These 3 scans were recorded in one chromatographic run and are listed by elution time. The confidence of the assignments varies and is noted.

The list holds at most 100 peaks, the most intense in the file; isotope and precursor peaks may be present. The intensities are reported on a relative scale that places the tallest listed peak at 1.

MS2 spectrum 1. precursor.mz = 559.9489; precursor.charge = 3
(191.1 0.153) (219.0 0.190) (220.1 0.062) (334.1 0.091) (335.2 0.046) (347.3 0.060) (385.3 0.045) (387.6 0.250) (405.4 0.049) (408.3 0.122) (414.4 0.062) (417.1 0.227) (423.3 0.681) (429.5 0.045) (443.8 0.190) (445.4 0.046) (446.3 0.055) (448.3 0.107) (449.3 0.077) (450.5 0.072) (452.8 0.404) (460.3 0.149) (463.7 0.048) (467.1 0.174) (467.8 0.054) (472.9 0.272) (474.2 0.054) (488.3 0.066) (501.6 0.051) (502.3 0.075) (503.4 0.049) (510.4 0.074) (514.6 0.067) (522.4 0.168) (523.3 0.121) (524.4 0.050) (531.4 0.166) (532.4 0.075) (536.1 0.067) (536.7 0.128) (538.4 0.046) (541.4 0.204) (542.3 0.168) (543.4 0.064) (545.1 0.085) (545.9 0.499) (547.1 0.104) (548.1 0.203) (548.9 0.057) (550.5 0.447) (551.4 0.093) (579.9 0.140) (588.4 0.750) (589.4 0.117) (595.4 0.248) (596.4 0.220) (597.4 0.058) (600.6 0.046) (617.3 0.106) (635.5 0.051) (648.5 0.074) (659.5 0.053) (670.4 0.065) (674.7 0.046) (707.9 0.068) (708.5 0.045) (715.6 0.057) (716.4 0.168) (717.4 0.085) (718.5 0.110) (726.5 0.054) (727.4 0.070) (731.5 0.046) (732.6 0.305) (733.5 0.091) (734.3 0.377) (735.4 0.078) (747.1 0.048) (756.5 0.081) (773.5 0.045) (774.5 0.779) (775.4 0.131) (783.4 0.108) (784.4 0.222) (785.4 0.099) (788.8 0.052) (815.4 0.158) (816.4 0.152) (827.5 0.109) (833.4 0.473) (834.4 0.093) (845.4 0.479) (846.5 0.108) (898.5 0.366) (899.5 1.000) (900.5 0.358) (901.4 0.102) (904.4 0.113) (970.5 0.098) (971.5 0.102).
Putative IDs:
1) ELNYDVVAN[+0.9840]AGALAEK: secure
Modified residues: deamidation on N9 | Share of listed intensity explained: 46% | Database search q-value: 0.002
Annotation:
* 347.3 = y3
* 387.6 = y8++
* 423.3 = y9++
* 443.8 = b8-H2O++
* 452.8 = b8++
* 460.3 = y4
* 472.9 = y10++
* 510.4 = b9++
* 522.4 = y11++
* 531.4 = y5
* 532.4 = y5 iso1
* 536.7 = b10-H2O++
* 545.9 = b10++
* 579.9 = y12++
* 588.4 = y6
* 589.4 = y6 iso1
* 659.5 = y7
* 718.5 = y14++
* 734.3 = b6
* 735.4 = b6 iso1
* 774.5 = y8
* 775.4 = y8 iso1
* 815.4 = b7-H2O
* 827.5 = y9-H2O
* 833.4 = b7
* 834.4 = b7 iso1
* 845.4 = y9
* 846.5 = y9 iso1
* 904.4 = b8

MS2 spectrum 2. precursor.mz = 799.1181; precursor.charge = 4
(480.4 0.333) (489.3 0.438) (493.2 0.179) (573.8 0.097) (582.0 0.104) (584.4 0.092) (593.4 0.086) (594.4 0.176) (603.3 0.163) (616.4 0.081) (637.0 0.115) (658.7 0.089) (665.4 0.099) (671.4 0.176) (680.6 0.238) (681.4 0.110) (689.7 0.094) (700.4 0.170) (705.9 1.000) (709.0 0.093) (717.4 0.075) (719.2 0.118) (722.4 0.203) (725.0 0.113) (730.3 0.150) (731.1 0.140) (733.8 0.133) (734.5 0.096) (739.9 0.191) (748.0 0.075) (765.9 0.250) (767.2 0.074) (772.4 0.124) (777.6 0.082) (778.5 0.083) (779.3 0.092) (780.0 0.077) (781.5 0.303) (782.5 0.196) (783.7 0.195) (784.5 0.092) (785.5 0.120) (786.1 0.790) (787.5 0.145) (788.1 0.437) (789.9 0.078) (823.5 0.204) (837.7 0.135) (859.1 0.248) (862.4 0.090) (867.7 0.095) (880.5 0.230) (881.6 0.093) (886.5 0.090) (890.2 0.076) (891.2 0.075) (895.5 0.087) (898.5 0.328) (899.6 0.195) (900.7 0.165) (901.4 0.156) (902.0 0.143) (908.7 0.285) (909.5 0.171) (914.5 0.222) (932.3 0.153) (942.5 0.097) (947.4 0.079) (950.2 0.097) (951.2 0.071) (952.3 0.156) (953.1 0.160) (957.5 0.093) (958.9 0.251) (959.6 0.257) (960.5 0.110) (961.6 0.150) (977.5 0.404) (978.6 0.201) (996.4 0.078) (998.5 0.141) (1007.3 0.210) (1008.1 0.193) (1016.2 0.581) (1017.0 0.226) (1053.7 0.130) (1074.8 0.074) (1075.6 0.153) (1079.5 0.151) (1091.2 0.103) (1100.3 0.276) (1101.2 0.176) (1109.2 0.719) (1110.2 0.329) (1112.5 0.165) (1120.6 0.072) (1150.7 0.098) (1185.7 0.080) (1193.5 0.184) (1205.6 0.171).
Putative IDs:
1) AFTGLHGN[+0.9840]GTLDSSGNADVTNWPGTGATGGGFR: favoured
Annotation:
* 489.3 = y11++
* 493.2 = y5
* 594.4 = y6
* 637.0 = b13++
* 665.4 = y7
* 722.4 = y8
* 765.9 = b16++
* 781.5 = b8-H2O
* 782.5 = b8-H2O iso1
* 823.5 = y9
* 859.1 = b18++
* 880.5 = y10
* 881.6 = y10 iso1
* 908.7 = b19++
* 957.5 = b10
* 961.6 = y20++
* 977.5 = y11
* 978.6 = y11 iso1
* 1016.2 = b21++
* 1109.2 = b22++
* 1185.7 = b12

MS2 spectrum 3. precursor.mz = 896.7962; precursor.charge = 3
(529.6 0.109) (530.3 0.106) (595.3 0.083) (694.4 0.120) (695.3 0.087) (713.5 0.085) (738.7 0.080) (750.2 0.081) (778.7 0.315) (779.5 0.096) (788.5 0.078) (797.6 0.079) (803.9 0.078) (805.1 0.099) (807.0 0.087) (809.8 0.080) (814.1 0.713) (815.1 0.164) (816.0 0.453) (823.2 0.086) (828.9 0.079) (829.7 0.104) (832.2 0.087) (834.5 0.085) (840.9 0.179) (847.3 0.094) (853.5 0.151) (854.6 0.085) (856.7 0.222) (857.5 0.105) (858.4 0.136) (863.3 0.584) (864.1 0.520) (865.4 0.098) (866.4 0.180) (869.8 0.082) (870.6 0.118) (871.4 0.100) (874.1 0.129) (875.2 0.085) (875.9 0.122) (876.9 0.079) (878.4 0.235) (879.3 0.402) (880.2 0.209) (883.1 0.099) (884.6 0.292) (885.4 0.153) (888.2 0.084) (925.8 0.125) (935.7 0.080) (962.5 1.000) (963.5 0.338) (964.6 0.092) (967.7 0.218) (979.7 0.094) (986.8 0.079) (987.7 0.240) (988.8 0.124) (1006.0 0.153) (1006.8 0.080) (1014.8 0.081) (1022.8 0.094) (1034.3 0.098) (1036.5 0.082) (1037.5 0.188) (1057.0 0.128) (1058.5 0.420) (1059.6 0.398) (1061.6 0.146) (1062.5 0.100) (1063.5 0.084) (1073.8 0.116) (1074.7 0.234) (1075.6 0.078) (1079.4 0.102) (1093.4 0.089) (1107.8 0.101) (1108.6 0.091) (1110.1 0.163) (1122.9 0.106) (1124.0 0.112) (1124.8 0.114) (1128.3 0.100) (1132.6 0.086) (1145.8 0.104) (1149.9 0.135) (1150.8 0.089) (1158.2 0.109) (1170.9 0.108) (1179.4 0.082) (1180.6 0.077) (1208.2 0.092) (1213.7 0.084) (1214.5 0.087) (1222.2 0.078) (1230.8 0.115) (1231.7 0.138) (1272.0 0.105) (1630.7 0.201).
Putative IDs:
1) NMITGASQADAAVLIVAVPDGVM[+15.9949]AQTK as its M+1 isotope: probable
Modified residues: oxidation on M23 | Share of listed intensity explained: 23% | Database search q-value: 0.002
Annotation:
* 778.7 = b16++
* 814.1 = b17++
* 863.3 = b18++
* 865.4 = y8
* 962.5 = y9
* 963.5 = y9 iso1
* 1061.6 = y10
* 1062.5 = y10 iso1
* 1132.6 = y11
* 1231.7 = y12

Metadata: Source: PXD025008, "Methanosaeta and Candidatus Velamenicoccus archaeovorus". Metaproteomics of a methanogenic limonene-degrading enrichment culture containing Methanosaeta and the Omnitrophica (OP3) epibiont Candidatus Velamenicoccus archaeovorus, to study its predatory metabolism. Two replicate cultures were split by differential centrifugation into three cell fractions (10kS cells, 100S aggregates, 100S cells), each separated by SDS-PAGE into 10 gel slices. Sample details: run type: fraction series; organism: Methanosaeta and Candidatus Velamenicoccus archaeovorus (enrichment culture); material: cells; medium: methanogenic medium with limonene as carbon source; fraction: gel slice 10. Protein digestion was performed with trypsin. Recorded with CID fragmentation (instrument: LTQ Orbitrap Velos). MS2 resolution: low (0.5 m/z tolerance).